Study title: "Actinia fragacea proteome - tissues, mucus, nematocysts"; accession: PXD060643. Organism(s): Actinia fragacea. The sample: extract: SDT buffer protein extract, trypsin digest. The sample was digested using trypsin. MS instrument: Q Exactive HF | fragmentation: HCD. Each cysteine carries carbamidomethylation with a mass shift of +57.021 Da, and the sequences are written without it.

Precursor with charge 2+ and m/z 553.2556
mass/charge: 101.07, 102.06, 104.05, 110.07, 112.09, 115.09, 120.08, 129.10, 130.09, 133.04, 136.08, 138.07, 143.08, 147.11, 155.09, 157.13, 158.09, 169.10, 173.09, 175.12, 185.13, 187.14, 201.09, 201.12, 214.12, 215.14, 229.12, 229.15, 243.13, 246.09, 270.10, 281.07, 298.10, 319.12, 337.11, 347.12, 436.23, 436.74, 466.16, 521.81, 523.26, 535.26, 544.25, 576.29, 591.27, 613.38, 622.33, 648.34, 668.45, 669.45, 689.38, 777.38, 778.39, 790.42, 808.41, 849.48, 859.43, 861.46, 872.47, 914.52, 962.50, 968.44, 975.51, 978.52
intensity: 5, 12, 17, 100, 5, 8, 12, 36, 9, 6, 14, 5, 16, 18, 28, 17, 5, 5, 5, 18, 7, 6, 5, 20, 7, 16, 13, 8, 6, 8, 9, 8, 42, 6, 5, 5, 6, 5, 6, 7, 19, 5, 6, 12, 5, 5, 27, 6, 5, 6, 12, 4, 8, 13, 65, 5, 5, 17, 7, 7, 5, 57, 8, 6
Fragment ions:
  110.07 imm H
  112.09 imm R-NH3
  120.08 imm F
  133.04 imm C(cam)
  158.09 y1-NH3
  175.12 y1
  270.10 a2
  298.10 b2
  319.12 int. CW-CO
  347.12 int. CW
  436.23 y4
  466.16 b3-H2O
  523.26 y5
  544.25 p-H2O^2
  622.33 y6
  808.41 y7
  968.44 y8
Ranking:
  HCWVSGFGR (99%)
Modified residues: only the fixed ones
Elemental formula: C49H68N16O12S
Precursor mass error: +3.9 ppm
Share of listed intensity explained: 46%
Bonds covered: 6 of 8
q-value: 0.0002
Neutral mass: 1104.497 Da